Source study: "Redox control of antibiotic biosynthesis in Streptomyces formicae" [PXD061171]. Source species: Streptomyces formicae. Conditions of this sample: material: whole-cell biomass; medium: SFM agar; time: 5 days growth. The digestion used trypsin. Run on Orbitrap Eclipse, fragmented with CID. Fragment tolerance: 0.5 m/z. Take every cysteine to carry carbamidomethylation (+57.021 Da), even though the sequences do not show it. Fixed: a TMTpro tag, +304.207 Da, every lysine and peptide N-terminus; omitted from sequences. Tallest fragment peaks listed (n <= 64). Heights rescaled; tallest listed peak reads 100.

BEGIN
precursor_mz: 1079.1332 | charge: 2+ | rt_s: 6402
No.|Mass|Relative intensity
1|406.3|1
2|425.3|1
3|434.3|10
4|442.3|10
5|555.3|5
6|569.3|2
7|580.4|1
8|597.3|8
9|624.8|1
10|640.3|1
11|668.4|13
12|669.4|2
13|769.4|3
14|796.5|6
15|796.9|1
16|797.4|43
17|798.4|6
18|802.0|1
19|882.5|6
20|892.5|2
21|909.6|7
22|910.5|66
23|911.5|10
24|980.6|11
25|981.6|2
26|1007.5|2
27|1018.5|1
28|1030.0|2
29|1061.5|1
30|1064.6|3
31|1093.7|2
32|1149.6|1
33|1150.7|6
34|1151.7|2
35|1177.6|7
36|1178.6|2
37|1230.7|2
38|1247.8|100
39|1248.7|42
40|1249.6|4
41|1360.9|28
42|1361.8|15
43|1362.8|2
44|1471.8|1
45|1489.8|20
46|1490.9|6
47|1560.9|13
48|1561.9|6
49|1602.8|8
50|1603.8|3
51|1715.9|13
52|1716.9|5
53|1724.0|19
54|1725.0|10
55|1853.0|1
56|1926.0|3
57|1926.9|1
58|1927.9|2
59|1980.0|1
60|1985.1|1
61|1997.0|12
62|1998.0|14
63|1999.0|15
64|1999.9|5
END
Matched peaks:
ion	m/z
y4+	442.3
y5+ +L	555.3
y7+ +QI	796.5
y8+ +L	909.6
y9+ +A	980.6
y11+ +GL	1150.7
y12+ +P	1247.8
y13+ +L	1360.9
y15+ +AE	1560.9
y16+ +Y	1724.0
b1+ +E	434.3
b2+ +Y	597.3
b4+ +AE	797.4
b5+ +L	910.5
b7+ +PG	1064.6
b8+ +L	1177.6
b10+ +AL	1361.8
b12+ +QI	1602.8
b13+ +L	1715.9
b15+ +PL	1926.0
a1+	406.3
a2+	569.3
a3+	640.3
a4+	769.4
a5+	882.5
b3+ or y6+	668.4
b11+ or y14+	1489.8
b4+ iso1	798.4
b5+ iso1	911.5
y9+ iso1	981.6
y11+ iso1	1151.7
b8+ iso1	1178.6
b10+ iso1	1362.8
y15+ iso1	1561.9
b12+ iso1	1603.8
b13+ iso1	1716.9
y16+ iso1	1725.0
b15+ iso1	1926.9
Proposed sequence: EYAELPGLALQILPLGR
How sure: 99%
Mods: only the fixed ones; Molecular formula: C94[13C]7H166N22[15N]2O27; Backbone bonds with an ion: 12 of 16; Source protein: HigA protein (Antitoxin to HigB) (KY5_6158c, A0A291QI34); Residues: 175-191; Species: Streptomyces formicae; Order not shown by the fragments: A3-E4, Q11-I12, P14-L15, G16-R17